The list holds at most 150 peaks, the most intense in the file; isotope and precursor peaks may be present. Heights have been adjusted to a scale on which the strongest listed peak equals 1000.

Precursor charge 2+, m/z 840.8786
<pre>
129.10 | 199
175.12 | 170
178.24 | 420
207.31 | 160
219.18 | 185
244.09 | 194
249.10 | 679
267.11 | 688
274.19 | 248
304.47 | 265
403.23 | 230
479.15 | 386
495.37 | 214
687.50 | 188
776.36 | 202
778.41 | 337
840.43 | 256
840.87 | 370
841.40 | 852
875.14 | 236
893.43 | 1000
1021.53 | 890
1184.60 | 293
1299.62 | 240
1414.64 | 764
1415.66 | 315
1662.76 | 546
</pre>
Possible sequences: {"EHDDYKDLFDEVR": "99%"}
Modified residues: none
Molecular formula: C73H105N19O27
Calculated mass: 1679.7427 Da
Bond coverage: 10 of 12
Protein: H/ACA ribonucleoprotein complex subunit 2-like protein (LOC113498906, A0A7E5W3Q7)
Protein's organism: Trichoplusia ni
Observed mass: 1679.743 Da
Order taken from the database: L8-D10
Matched peaks: 175.12 is y1, 249.10 is b2-H2O, 267.11 is b2, 274.19 is y2, 403.23 is y3, 479.15 is b4-H2O, 776.36 is y12++, 778.41 is y6, 840.87 is p++, 893.43 is y7, 1021.53 is y8, 1184.60 is y9, 1299.62 is y10, 1414.64 is y11

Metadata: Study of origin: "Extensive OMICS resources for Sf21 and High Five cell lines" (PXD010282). The study's record names Spodoptera frugiperda and Trichoplusia ni. Conditions of this sample: strain: High Five; material: cells; extract: tryptic peptides, high pH reversed-phase prefractionated; method: MaxQuant Andromeda peak list, HCD FTMS. Proteolysis: trypsin. Fragment m/z values are singly charged equivalents where a charge could be assigned, and as recorded otherwise.